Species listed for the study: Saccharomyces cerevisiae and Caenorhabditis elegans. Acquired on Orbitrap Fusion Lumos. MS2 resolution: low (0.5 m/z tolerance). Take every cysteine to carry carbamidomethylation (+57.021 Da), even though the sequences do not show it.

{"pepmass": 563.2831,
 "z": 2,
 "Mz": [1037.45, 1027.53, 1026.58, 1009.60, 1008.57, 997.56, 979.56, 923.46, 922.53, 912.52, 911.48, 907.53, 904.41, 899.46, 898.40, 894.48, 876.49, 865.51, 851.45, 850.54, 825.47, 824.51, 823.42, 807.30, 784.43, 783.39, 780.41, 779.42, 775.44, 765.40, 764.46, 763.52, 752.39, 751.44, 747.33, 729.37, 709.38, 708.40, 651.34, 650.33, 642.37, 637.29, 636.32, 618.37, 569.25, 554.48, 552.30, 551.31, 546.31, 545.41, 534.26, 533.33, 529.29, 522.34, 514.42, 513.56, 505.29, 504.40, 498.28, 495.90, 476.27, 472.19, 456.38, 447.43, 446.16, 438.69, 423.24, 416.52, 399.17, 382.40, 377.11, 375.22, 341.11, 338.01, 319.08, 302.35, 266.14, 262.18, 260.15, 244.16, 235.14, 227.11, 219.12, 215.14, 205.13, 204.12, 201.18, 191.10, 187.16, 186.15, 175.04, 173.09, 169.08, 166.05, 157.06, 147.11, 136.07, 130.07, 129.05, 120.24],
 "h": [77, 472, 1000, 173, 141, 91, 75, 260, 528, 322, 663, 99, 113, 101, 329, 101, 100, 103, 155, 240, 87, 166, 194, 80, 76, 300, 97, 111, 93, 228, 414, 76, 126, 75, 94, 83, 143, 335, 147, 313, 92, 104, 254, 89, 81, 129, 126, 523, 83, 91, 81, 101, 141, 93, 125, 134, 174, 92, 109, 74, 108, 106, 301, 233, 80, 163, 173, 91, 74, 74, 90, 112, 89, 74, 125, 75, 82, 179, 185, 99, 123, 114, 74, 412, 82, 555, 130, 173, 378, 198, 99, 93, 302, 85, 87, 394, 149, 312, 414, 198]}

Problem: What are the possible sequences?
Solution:
#1 VNELS(+79.97)KIDK - 99%

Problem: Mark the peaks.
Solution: 129.05 (y_1-H2O); 147.11 (y_1); 186.15 (a_2); 262.18 (y_2); 375.22 (y_3); 456.38 (b_4); 554.48 (prec-H2O 2+); 751.44 (b_6); 783.39 (y_6); 784.43 (y_6 isotope); 912.52 (y_7); 979.56 (b_8); 1026.58 (y_8); 1027.53 (y_8 isotope)